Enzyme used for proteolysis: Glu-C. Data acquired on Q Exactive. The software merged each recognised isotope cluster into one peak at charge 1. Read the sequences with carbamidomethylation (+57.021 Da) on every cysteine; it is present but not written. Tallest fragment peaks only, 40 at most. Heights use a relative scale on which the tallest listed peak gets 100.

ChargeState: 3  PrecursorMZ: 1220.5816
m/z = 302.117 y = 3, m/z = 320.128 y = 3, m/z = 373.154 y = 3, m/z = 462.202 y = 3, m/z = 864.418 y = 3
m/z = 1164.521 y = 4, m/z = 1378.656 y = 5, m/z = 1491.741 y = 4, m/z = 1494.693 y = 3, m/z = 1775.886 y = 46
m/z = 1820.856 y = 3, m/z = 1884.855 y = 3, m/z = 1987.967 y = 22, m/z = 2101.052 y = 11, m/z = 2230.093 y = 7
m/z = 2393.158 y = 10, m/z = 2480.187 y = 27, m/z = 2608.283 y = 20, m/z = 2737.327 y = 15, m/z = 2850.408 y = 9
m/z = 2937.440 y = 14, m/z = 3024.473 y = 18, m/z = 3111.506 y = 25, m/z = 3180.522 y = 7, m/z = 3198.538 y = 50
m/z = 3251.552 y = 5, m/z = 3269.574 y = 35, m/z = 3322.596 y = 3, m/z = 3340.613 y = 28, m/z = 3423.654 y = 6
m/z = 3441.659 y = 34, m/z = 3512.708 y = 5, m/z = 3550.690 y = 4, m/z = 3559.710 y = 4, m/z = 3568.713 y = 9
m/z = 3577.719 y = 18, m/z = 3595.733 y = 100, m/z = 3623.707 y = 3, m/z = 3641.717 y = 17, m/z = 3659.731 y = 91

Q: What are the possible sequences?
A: M[Oxidation]ATAASSSSLEKSYELPDGQVITIGNERFRCPE
Reliability: very high, 99%

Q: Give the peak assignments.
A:
* 864.418 = y6
* 1164.521 = y9
* 1378.656 = y11
* 1491.741 = y12
* 1775.886 = y15
* 1987.967 = y17
* 2101.052 = y18
* 2230.093 = y19
* 2393.158 = y20
* 2480.187 = y21
* 2608.283 = y22
* 2737.327 = y23
* 2850.408 = y24
* 2937.440 = y25
* 3024.473 = y26
* 3111.506 = y27
* 3198.538 = y28
* 3269.574 = y29
* 3340.613 = y30
* 3441.659 = y31
* 320.128 = b3
* 462.202 = b5
* 1884.855 = b18
* 3512.708 = b32
* 3180.522 = y28-H2O
* 3251.552 = y29-H2O
* 3322.596 = y30-H2O
* 3423.654 = y31-H2O
* 302.117 = b3-H2O
* 373.154 = b4-H2O
* 1820.856 = b18-CH4SO
* 3659.731 = prec